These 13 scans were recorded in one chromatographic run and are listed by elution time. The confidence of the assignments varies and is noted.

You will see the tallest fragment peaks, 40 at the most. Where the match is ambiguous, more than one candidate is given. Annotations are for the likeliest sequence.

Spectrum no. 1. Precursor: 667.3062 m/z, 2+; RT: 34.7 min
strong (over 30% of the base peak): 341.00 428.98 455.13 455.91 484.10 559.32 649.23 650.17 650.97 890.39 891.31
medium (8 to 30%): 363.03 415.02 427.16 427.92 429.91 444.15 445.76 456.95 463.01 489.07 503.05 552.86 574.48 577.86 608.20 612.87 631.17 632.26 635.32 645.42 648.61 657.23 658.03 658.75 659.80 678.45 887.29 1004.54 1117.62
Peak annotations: b4-NH3 427.16; b4 444.15; y9 2+ 445.76; y10 2+ 503.05; y11 2+ 559.32; y9 890.39; y9 iso1 891.31; y10 1004.54; y11 1117.62
Best hit: SELNPMQDASGGK
Certainty: fairly high, 90%

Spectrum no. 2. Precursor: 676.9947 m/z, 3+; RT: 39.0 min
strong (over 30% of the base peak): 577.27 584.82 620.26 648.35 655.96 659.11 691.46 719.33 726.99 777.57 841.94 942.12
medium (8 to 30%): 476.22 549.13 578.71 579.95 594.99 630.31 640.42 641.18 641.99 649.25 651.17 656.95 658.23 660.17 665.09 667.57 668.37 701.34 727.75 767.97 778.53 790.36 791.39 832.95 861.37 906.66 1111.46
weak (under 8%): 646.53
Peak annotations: y4 476.22; y5 577.27; b11 2+ 584.82; b12 2+ 620.26; y6-H2O 630.31; b13-H2O 2+ 646.53; y6 648.35; y6 iso1 649.25; b13 2+ 655.96; b14 2+ 691.46; y7-H2O 701.34; y7 719.33; b15 2+ 726.99; b16 2+ 777.57; y8 790.36; y8 iso1 791.39; b17-H2O 2+ 832.95; b17 2+ 841.94; y9 861.37; b18 2+ 906.66; b19 2+ 942.12
Best hit: KEPAEGQEAEVAAAATEEAK
Certainty: fairly high, 90%

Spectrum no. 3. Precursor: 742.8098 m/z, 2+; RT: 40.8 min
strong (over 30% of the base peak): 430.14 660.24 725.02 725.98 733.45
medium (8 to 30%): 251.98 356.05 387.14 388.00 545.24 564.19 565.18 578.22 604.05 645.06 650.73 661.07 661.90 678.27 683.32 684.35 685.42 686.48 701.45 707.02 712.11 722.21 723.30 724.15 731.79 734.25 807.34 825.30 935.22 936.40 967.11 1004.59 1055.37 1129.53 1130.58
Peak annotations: y4 430.14; y5 545.24; y6 660.24; y6 iso1 661.07; b7 678.27; y13 2+ 686.48; p-H2O 2+ 733.45; y7 or b8-H2O 807.34; b8 825.30; y8 936.40; b10 1055.37
Best hit: [+42.0106]-ASSSSSEFDDPSAR
Certainty: fairly high, 90%

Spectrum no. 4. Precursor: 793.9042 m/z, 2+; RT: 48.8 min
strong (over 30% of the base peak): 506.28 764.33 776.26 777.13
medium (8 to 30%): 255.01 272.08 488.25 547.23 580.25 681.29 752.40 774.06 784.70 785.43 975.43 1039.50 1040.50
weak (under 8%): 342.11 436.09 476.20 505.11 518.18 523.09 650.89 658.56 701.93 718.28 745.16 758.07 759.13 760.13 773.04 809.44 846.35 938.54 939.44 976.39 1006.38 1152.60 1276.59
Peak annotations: y9 2+ 488.25; y5 518.18; y13 2+ 701.93; y7 718.28; p-H2O 2+ 784.70; y8 846.35; y9 975.43; y9 iso1 976.39
Best hit: ALEANLEQTVQDGAK
Certainty: fairly high, 90%

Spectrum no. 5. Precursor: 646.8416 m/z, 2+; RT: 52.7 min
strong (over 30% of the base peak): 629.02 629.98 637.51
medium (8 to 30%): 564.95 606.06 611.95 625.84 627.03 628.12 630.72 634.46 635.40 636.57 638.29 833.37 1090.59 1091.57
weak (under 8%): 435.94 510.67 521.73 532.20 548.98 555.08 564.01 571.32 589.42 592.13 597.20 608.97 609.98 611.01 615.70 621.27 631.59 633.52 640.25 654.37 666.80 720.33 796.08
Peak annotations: y5 621.27; p-H2O 2+ 637.51; b7-H2O 654.37; y6 720.33; y7 833.37; y10 1090.59; y10 iso1 1091.57
Best hit: TTGTVLVEMVDK
Certainty: fairly high, 90%

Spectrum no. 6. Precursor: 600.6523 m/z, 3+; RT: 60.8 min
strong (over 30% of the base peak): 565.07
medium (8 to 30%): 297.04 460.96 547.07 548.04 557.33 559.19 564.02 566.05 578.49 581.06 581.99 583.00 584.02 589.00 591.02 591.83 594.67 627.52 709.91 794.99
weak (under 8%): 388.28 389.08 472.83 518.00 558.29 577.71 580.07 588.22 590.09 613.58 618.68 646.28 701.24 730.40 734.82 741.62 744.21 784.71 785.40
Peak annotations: y5 547.07; y5 iso1 548.04; b11 2+ 577.71; p-H2O 3+ 594.67; b12 2+ 627.52; y6 646.28; b14 2+ 741.62
Best hit: TRPAAIDALNMVDLSGR
Certainty: fairly high, 90%

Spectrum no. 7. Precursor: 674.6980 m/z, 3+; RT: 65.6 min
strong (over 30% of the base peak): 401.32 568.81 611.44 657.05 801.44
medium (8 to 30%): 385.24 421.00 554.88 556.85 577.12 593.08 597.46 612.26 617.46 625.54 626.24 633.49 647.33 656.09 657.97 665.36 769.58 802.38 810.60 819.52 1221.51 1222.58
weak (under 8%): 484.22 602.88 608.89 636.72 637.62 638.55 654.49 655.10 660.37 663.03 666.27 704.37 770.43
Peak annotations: y3 385.24; y7 2+ 401.32; y4 484.22; b11 2+ 554.88; b12 2+ 611.44; y5 647.33; y7 801.44; y7 iso1 802.38; b16-H2O 2+ 810.60; b16 2+ 819.52; b12 1221.51; b12 iso1 1222.58
Best hit: GAHPYVPASLDLPGYVPLR
Certainty: fairly high, 90%

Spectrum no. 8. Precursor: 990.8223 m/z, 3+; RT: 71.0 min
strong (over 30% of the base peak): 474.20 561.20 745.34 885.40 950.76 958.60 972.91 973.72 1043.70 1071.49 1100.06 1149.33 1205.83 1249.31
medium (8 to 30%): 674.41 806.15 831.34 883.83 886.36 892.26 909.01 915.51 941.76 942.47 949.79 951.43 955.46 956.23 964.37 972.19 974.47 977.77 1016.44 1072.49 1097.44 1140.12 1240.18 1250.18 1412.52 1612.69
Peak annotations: y4 474.20; y5 561.20; y6 674.41; y7 745.34; b19-H2O 2+ 883.83; b10 885.40; b10 iso1 886.36; y9 915.51; b11 942.47; y19 2+ 950.76; b21 2+ 977.77; y10 1016.44; y21 2+ 1043.70; b12 1071.49; b12 iso1 1072.49; y22 2+ 1100.06; b25-H2O 2+ 1140.12; b25 2+ 1149.33; b26 2+ 1205.83; b27-H2O 2+ 1240.18; b27 2+ 1249.31
Best hit: VVSAADASAIGEPIDGDSEAVTGIALSPDSR
Certainty: fairly high, 90%

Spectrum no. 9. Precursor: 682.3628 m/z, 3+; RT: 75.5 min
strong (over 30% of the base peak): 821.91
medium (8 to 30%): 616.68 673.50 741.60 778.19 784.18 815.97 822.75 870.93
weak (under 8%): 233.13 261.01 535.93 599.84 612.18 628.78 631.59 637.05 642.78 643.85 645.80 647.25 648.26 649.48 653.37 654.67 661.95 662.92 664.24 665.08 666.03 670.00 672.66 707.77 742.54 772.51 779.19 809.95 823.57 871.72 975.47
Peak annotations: y10 2+ 535.93; b12 975.47
Best hit: GGSSGSTSGLLAPLVLSDDLAK
Certainty: low, 60%
Also possible: anything else [low, 40%]

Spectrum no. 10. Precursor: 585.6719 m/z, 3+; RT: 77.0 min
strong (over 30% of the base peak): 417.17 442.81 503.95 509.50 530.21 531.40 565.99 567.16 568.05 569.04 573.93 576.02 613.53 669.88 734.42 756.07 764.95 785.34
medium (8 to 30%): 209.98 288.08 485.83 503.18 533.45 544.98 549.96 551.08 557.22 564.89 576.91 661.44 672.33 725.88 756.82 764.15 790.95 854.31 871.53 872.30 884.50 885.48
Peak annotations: y2 288.08; y3 417.17; b9 2+ 442.81; y9 2+ 485.83; y4 530.21; y10-H2O 2+ 533.45; b12 2+ 557.22; b13 2+ 613.53; b14 2+ 669.88; b7 672.33; b15 2+ 734.42; y15 2+ 764.95; b8 785.34; b16 2+ 790.95; y8 871.53; b9 884.50; b9 iso1 885.48
Best hit: LISDATALVGNGLIELR
Certainty: fairly high, 90%

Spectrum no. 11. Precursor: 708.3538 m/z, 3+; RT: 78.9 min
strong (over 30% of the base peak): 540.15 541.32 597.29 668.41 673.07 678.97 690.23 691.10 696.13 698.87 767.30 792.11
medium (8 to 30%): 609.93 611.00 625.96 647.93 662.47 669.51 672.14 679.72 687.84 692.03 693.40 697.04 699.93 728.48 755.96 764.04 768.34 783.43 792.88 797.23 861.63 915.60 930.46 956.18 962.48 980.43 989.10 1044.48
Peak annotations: y4 540.15; b5 541.32; y5 597.29; y6 668.41; y6 iso1 669.51; b13 2+ 678.97; b14 2+ 728.48; b15 2+ 764.04; y7 767.30; y7 iso1 768.34; y15 2+ 792.11; b18 2+ 915.60; y8 930.46; y18 2+ 956.18; b10 980.43; b19 2+ 989.10; y9 1044.48
Best hit: VIDNVPADGVVNYVAGDMFK
Certainty: fairly high, 90%

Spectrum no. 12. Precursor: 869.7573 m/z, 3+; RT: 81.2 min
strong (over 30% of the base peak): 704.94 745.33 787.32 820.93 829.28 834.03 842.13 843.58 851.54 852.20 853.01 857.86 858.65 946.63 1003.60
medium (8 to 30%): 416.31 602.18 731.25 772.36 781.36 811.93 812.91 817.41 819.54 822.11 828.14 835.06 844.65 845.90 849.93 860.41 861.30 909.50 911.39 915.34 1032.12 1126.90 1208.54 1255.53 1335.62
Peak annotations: y3 416.31; y5 602.18; y6 731.25; b14-H2O 2+ 745.33; b6 781.36; y15 2+ 842.13; b18 2+ 1003.60; b19 2+ 1032.12; y20 2+ 1126.90; b12 1335.62
Best hit: ELIDM[+15.9949]YSGPDVVTAIQQEGELQR
Certainty: fairly high, 90%

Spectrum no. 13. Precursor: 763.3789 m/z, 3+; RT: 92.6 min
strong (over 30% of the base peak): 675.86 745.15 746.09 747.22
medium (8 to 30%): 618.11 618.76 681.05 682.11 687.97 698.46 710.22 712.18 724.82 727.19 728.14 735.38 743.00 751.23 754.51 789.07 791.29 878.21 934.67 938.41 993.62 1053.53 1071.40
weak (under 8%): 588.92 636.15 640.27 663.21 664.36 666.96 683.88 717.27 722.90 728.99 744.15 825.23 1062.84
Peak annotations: y10 2+ 618.11; b12 2+ 640.27; y5 663.21; y11 2+ 675.86; b7 712.18; y13 2+ 789.07; y6 791.29; b8 825.23; b16 2+ 878.21; b17 2+ 934.67; b9 938.41; b10 1053.53
Best hit: NGELANLLIDPEFAQEIMDR
Certainty: fairly high, 90%

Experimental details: Cleaved with trypsin. Dissociation method: CID. Low-resolution MS/MS; allow 0.5 m/z on fragment masses.